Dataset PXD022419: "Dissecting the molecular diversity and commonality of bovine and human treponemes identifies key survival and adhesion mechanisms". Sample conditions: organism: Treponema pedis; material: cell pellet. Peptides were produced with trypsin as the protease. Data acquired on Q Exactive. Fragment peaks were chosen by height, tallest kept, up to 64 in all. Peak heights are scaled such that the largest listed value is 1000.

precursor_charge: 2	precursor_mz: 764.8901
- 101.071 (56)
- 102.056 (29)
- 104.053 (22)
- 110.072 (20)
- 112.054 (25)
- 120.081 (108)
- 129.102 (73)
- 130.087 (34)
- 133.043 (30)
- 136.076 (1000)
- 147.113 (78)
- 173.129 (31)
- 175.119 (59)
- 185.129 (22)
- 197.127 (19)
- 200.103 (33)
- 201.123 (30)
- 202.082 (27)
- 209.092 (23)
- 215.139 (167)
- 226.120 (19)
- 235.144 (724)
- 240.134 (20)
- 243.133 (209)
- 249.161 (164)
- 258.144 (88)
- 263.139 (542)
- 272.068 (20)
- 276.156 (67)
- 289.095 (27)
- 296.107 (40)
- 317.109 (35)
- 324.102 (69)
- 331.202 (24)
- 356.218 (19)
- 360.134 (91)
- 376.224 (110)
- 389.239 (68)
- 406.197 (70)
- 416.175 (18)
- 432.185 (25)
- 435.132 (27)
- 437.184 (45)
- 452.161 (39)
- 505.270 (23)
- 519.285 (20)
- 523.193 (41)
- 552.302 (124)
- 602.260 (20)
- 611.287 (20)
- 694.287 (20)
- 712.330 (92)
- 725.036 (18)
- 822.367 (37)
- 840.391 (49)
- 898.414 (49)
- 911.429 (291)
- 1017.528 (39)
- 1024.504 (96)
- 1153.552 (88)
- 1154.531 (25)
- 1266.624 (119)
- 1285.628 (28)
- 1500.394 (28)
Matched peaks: {"147.113": "y1+ +K", "276.156": "y2+ +E", "389.239": "y3+ +I", "552.302": "y4+ +Y", "712.330": "y5+ +C[+57.0215]", "840.391": "y6+ +Q", "911.429": "y7+ +A", "1024.504": "y8+ +I", "1153.552": "y9+ +E", "1266.624": "y10+ +L", "263.139": "b2+ +VY", "376.224": "b3+ +L", "505.270": "b4+ +E", "129.102": "y1-H2O+", "130.087": "y1-NH3+", "258.144": "y2-H2O+", "235.144": "a2+", "185.129": "IA internal", "200.103": "AQ internal", "215.139": "LE-CO internal", "243.133": "LE internal", "289.095": "QC[+57.0215] internal", "296.107": "C[+57.0215]Y-CO internal", "324.102": "C[+57.0215]Y internal", "356.218": "LEI internal", "360.134": "AQC[+57.0215] internal", "406.197": "YLE internal", "437.184": "C[+57.0215]YI internal", "452.161": "QC[+57.0215]Y internal", "523.193": "AQC[+57.0215]Y internal", "101.071": "Imm-Q", "102.056": "Imm-E", "133.043": "Imm-C(cam)", "136.076": "Imm-Y"}
Putative peptide: VYLEIAQC[+57.0215]YIEK
Conf.: very high, 99%
Mods: carbamidomethylation on C8
Chemical formula: C70H109N15O21S
Theoretical neutral mass: 1527.7643 Da
Precursor error: +0.9 ppm
Matched intensity: 82%
Backbone bonds with an ion: 10 of 11
From protein: TPR protein (TPE_1900, S6A8T2)
Neutral mass: 1527.766 Da
Stretches of unproven order: V1-Y2